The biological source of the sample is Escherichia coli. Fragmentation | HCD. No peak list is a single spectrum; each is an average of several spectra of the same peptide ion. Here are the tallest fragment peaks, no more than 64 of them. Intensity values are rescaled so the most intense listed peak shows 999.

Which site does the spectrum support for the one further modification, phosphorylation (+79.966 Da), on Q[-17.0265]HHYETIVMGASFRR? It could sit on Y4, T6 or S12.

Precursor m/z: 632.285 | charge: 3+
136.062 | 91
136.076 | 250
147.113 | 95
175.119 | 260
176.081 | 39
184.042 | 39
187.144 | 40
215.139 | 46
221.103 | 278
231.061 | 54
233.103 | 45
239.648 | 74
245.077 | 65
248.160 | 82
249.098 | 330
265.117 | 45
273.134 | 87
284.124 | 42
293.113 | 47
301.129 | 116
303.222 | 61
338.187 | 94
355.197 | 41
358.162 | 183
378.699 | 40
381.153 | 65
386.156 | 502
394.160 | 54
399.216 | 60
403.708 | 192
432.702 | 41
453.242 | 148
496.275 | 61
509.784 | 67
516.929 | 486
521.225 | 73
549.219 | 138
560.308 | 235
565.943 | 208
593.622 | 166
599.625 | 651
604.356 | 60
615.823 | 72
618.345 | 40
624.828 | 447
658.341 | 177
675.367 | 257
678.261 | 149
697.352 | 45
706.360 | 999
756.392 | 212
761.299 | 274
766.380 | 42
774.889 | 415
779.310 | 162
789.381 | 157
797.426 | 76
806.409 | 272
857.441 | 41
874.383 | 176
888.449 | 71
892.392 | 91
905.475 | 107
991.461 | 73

The site that agrees with b6 at 779.310 and b8 at 991.461 is S12 and not T6. S12 fits b4 at 549.219, b5 at 678.261 and b6 at 779.310; the alternative, Y4, fails to. Assigned site S12: Q[-17.0265]HHYETIVMGAS[+79.9663]FRR.

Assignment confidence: 99%
Annotated peaks: Y immonium (136.076), y1 (175.119), int TI-CO (187.144), int TI (215.139), a2 (221.103), y3++ (239.648), b2 (249.098), int YE-CO (265.117), int HY-CO (273.134), int YE (293.113), int HY (301.129), y6-H3PO4++ (338.187), a3 (358.162), b6-H2O++ (381.153), b3 (386.156), int YET (394.160), y7-H3PO4++ (403.708), y8-H3PO4++ (453.242), y9-H3PO4++ (509.784), a4 (521.225), b4 (549.219), y10-H3PO4++ (560.308), precursor-H3PO4+++ (599.625), y5-H3PO4 (618.345), y11-H3PO4++ (624.828), y6-H3PO4 (675.367), b5 (678.261), y12-H3PO4++ (706.360), b6-H2O (761.299), y13-H3PO4++ (774.889), b6 (779.310), y7-H3PO4 (806.409), b7-H2O (874.383), b7 (892.392), y8-H3PO4 (905.475), b8 (991.461)